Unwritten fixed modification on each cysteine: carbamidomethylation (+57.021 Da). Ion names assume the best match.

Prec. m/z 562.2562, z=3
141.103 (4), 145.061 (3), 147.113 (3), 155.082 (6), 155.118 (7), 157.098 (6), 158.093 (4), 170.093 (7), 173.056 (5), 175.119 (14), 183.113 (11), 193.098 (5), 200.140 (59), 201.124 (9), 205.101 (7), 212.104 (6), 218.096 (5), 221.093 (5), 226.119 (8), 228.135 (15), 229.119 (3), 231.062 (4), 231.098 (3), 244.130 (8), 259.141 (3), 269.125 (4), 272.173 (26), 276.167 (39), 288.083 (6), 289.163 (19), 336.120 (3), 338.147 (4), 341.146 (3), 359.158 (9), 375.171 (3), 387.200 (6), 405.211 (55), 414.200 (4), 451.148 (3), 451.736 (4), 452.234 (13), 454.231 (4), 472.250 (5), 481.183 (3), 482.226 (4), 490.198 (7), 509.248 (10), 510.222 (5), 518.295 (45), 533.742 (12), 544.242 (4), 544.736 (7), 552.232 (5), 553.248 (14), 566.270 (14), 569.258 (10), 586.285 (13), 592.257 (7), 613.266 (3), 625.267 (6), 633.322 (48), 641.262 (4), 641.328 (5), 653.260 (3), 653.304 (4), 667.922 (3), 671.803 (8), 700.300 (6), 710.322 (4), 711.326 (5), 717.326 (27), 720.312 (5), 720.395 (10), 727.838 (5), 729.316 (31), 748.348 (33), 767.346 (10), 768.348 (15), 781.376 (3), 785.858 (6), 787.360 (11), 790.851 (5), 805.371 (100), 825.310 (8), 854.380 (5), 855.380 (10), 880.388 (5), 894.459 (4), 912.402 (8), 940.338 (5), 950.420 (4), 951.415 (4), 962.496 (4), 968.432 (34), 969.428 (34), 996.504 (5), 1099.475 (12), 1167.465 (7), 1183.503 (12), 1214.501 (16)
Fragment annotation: 175.12 [y1]; 276.17 [y2]; 405.21 [y3]; 518.30 [y4]; 633.32 [y5]; 748.35 [y6]; 805.37 [y7]; 968.43 [y8]; 1099.48 [y9]; 1214.50 [y10]; 671.80 [y11(2+)]; 729.32 [y12(2+)]; 785.86 [y13(2+)]; 228.14 [b2]; 586.29 [b5]; 717.33 [b6]; 880.39 [b7]; 1167.47 [b10]; 158.09 [y1-NH3]; 259.14 [y2-NH3]; 387.20 [y3-H2O]; 787.36 [y7-H2O]; 950.42 [y8-H2O]; 951.42 [y8-NH3]; 720.31 [y12-H2O(2+)]; 454.23 [b4-NH3]; 569.26 [b5-NH3]; 700.30 [b6-NH3]; 200.14 [a2]; 145.06 [internal GD-CO]; 173.06 [internal GD]; 193.10 [internal YG-CO]; 201.12 [internal LD-CO]; 221.09 [internal YG]; 229.12 [internal LD]; 231.06 [internal DD]; 231.10 [internal ET]; 244.13 [internal DK]; 288.08 [internal GDD]; 336.12 [internal YGD]; 359.16 [internal DKD]; 375.17 [internal KDM]; 451.15 [internal YGDD]; 490.20 [internal DKDM]; 969.43 [y8 isotope]
Call: NLDKDMYGDDLETR - 99%
Mods: none
Elemental formula: C69H109N19O28S
Theoretical neutral mass: 1683.7410 Da
Mass error: +3.4 ppm
Intensity explained: 66%
Protein's organism: Cricetulus griseus
Precursor neutral mass: 1683.747 Da
Order taken from the database: none

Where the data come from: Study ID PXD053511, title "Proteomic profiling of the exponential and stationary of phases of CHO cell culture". Sample from Cricetulus griseus. The sample: strain: CHO-K1GS (non-antibody producing); material: cell pellet; medium: CD FortiCHO with 4 mM L-glutamine; treatment: cycloheximide before harvest; dose: 100 µg/ml for 5 min; time: 96 h (exponential phase). The protease here was trypsin. The peptide ions were fragmented by HCD; the mass spectrometer was Orbitrap Eclipse.